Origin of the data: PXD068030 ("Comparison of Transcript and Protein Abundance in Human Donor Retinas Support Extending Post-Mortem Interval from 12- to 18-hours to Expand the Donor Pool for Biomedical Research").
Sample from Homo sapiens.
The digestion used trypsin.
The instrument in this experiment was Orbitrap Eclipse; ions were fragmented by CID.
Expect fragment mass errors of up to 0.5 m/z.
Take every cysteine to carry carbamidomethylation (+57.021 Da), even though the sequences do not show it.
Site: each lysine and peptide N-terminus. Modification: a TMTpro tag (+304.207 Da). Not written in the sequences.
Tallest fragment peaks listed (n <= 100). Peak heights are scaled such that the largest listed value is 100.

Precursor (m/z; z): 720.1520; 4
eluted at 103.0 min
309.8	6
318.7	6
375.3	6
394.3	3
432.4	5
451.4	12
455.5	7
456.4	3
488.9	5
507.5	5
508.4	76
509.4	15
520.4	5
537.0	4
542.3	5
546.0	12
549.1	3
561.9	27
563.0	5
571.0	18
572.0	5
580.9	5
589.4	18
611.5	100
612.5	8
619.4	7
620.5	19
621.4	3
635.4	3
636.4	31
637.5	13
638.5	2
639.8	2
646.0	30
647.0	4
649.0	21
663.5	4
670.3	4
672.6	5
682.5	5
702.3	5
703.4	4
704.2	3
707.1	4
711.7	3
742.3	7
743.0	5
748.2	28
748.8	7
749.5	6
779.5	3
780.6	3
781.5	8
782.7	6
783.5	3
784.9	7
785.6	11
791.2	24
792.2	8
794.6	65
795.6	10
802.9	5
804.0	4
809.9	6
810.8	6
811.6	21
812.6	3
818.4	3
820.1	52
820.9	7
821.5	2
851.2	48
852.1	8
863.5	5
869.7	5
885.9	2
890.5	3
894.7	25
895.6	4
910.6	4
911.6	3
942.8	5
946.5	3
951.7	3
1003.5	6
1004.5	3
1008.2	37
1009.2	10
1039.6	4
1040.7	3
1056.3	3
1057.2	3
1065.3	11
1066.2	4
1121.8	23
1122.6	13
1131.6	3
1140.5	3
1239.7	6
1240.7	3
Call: TYIVEETVGQYLSNINLQGK
Posterior probability: 0.99
Mods: only the fixed ones
Mass error: +0.3 ppm
Bonds covered: 15 of 19
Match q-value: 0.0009
Protein: Protein odr-4 homolog (ODR4, Q5SWX8)
Organism: Homo sapiens
Neutral mass: 2876.579 Da
Order not shown by the fragments: T1-I3, Q10-Y11, N14-I15
Marked peaks:
* 451.4 = y1
* 508.4 = y2
* 509.4 = y2+i
* 546.0 = y7^2
* 571.0 = b7^2
* 589.4 = y8^2
* 620.5 = b8^2
* 636.4 = y3
* 637.5 = y3+i
* 646.0 = y9^2
* 649.0 = b9^2
* 682.5 = b3
* 749.5 = y4
* 781.5 = b4
* 785.6 = b11-18^2
* 794.6 = b11^2
* 820.1 = y12^2
* 851.2 = b12^2
* 863.5 = y5
* 894.7 = b13^2
* 910.6 = b5
* 1008.2 = b15^2
* 1039.6 = b6
* 1040.7 = b6+i
* 1065.3 = b16^2
* 1121.8 = b17^2
* 1140.5 = b7
* 1239.7 = b8
* 1240.7 = b8+i